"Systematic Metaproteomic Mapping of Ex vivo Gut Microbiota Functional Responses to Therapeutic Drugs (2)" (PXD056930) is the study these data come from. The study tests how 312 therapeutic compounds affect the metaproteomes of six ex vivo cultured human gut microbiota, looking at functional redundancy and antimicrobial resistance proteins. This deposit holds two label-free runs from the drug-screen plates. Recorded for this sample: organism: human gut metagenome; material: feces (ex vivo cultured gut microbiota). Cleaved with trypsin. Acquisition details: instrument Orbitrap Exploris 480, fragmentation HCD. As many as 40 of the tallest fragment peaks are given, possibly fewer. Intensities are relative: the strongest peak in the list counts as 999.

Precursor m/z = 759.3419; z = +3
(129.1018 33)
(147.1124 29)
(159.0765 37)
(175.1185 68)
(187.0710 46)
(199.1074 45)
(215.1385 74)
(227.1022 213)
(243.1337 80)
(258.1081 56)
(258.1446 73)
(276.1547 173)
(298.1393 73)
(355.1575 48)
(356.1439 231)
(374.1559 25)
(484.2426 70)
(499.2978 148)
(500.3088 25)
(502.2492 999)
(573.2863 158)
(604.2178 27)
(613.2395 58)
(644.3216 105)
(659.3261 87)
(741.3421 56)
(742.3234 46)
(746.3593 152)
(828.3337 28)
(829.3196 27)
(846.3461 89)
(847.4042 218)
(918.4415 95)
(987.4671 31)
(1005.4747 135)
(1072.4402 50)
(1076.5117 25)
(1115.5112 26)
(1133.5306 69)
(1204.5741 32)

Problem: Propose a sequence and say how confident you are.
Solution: IETDNTGDPEAGASATSC(cam)PQVR
Estimated confidence: 0.99

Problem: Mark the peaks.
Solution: y1 at 175.1185; y4 at 499.2978; y5 at 659.3261; y6 at 746.3593; y7 at 847.4042; y8 at 918.4415; y9 at 1005.4747; y10 at 1076.5117; y11 at 1133.5306; y12 at 1204.5741; b2 at 243.1337; b8 at 846.3461; b10 at 1072.4402; y9-18 at 987.4671; b8-18 at 828.3337; b8-17 at 829.3196; a2 at 215.1385; int. EAG at 258.1081; int. PEA at 298.1393; int. PEAG at 355.1575

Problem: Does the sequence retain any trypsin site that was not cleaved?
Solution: Zero missed sites.

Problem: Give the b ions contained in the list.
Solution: b2, b8 and b10.